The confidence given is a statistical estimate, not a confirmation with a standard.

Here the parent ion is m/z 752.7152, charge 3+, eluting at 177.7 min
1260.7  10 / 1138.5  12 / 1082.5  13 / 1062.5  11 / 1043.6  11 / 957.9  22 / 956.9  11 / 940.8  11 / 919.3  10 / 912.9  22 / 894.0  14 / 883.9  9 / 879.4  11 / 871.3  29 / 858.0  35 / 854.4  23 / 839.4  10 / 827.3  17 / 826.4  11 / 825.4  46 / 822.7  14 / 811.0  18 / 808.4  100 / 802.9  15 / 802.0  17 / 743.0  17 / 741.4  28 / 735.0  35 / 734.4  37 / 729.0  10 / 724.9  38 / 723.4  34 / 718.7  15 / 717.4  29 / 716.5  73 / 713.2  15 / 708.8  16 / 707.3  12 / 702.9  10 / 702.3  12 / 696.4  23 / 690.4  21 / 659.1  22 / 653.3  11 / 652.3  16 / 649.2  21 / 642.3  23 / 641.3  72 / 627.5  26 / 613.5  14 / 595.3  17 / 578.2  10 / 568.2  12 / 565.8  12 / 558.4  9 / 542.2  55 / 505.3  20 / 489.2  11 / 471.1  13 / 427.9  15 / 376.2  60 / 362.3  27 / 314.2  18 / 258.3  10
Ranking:
  (+42.01)-ADLEAVLADVSYLMAM(+15.99)EK(+229.16) (0.98)
Elemental formula: C96[13C]4H163N20[15N]O33S2; Monoisotopic mass: 2255.1268 Da; Precursor error: -1.3 ppm; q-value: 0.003; Measured neutral mass: 2255.124 Da; Residues the ladder does not order: A1-L3, L7-A8, V10-S11, Y12-L13
Ion assignments: 314.2 a3; 362.3 y4 2+; 376.2 y1; 427.9 y5 2+; 471.1 b4; 505.3 y2; 542.2 b5; 565.8 y7 2+; 641.3 b6; 642.3 b6 isotope; 652.3 y3; 659.1 y9 2+; 702.3 b13 2+; 716.5 y10 2+; 723.4 y4; 743.0 y11-H2O 2+; 808.4 y12 2+; 825.4 b8; 826.4 b8 isotope; 854.4 y5; 858.0 y13 2+; 957.9 y15 2+

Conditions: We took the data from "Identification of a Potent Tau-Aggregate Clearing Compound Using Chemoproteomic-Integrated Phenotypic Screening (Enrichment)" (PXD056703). Origin (species): Homo sapiens. The sample: strain: SH-SY5Y; material: cell lysate; extract: streptavidin enrichment of probe-labelled proteins. Enzyme: trypsin. Setup: Orbitrap Fusion Lumos, CID. Fragment masses are of low resolution, good to about 0.5 m/z.